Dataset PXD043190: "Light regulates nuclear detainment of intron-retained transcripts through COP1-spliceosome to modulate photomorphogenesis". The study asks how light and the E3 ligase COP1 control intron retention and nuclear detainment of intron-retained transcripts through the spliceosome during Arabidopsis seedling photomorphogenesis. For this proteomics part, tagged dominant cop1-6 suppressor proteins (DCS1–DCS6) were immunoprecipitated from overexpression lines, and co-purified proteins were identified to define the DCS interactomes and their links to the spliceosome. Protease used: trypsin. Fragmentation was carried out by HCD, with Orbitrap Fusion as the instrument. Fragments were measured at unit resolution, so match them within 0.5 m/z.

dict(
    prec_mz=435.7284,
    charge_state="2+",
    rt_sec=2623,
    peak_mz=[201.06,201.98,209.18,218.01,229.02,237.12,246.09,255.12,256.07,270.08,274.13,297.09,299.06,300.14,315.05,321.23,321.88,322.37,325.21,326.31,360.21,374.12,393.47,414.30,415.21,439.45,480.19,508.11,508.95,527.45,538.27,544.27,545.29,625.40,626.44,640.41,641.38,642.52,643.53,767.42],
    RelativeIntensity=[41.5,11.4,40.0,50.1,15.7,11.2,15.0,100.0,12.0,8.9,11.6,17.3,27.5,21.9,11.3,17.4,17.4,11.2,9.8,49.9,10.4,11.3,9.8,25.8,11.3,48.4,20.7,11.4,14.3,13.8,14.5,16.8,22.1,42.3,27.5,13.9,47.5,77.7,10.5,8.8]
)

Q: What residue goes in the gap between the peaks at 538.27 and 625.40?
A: The distance between the peaks is 87.13, which fits the residue mass of serine (S), 87.03.

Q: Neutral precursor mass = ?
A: 869.442 Da, which is the difference m/z − 1.00728 multiplied by 2.

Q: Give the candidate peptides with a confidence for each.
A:
* NMSVIAHV, probability 99%

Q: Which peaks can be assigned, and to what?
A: 255.12: y2 | 326.31: y3 | 439.45: y4 | 538.27: y5 | 625.40: y6 | 246.09: b2 | 545.29: b5 | 237.12: y2-H2O | 229.02: b2-NH3 | 315.05: b3-H2O | 414.30: b4-H2O | 218.01: a2